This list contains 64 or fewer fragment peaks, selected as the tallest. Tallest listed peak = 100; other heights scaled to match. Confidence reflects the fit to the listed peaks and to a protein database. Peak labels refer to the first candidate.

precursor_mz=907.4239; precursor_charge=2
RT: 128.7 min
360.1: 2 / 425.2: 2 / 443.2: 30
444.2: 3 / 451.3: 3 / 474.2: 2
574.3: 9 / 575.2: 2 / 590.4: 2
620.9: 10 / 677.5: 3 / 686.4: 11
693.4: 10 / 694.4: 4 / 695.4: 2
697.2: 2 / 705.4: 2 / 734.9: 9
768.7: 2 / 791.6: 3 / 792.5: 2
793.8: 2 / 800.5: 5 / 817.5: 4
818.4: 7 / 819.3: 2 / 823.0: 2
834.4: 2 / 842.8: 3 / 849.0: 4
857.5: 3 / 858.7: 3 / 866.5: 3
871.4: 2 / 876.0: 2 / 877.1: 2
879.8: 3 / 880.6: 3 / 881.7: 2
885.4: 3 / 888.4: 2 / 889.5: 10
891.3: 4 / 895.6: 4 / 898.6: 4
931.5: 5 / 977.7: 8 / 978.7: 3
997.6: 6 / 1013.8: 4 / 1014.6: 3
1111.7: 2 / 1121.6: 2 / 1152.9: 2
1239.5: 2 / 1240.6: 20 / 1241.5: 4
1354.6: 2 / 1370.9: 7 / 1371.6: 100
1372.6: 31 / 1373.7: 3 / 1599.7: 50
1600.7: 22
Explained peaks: 443.2 y_4 | 574.3 y_5 +M | 590.4 b_3 +(+304.21)-EGV | 705.4 b_4 +D | 834.4 b_5 +E | 997.6 b_6 +Y | 1111.7 b_7 +N | 1240.6 b_8 +E | 1371.6 b_9 +M | 1599.7 b_11 +PM | 425.2 y_4-H2O | 1354.6 b_9-NH3 | 677.5 a_4 | 898.6 precursor-H2O++ | 444.2 y_4 13C | 575.2 y_5 13C | 1241.5 b_8 13C | 1372.6 b_9 13C | 1600.7 b_11 13C
Suggested sequence: (+304.21)-EGVDEYNEMPMPV (high)
Modifications: a TMTpro tag on the N-terminus | Matched intensity: 63% | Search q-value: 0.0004 | Observed mass: 1812.833 Da

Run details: Species: Homo sapiens. The sample: strain: HEK293A; material: cells; extract: streptavidin pulldown of biotinylated proteins; multiplexed conditions: Galphaq(Q209L)-TurboID, Galphaq(wild type)-TurboID, TurboID-CaaX control. The peptides result from digestion with trypsin. Instrument: Orbitrap Fusion, CID. Expect fragment mass errors of up to 0.5 m/z.